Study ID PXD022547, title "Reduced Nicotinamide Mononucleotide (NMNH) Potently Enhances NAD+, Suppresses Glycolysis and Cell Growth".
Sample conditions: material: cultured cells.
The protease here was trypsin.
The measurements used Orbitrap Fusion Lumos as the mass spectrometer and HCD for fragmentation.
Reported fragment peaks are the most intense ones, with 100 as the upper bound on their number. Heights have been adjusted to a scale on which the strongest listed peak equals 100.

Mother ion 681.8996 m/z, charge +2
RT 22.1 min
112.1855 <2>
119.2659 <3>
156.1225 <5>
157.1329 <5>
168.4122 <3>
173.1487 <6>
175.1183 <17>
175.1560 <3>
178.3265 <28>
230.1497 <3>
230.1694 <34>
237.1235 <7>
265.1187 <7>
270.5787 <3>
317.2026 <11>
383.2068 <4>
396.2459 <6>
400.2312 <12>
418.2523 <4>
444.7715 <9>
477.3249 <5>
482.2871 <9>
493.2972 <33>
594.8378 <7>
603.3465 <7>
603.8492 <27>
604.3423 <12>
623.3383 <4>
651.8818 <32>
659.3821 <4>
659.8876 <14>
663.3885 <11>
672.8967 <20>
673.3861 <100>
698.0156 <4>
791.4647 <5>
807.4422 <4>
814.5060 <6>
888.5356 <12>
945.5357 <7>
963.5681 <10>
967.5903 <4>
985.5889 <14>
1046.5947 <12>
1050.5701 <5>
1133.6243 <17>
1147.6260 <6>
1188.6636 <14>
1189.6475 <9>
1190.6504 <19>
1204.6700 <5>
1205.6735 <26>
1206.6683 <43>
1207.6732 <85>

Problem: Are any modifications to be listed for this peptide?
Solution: Yes, it is modified: a TMT 6/10/11-plex tag on the N-terminus and a TMT 6/10/11-plex tag on K5.

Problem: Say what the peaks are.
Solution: y1 175.1183, y3 400.2312, y5 814.5060, y6 945.5357, y7 1046.5947, b1 317.2026, b2 418.2523, b5 963.5681, b5++ 482.2871, b7 1188.6636, b7++ 594.8378, y3-NH3 383.2068, precursor-H2O++ 672.8967, precursor-NH3++ 673.3861, cleaved tag 230.1694

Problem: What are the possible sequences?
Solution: [+229.1629]-STMGK[+229.1629]PQR - confident, 98%

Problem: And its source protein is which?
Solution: Large ribosomal subunit protein uL1 (RPL10A, P62906), residues 208 to 215.

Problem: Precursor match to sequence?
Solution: -0.6 ppm, based on a calculated m/z of 681.9000.

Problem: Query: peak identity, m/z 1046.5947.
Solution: Peak m/z 1046.5947 -> y7: the last 7 residues (TMGKPQR), charge 1+.

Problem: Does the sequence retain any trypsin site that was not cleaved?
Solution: No.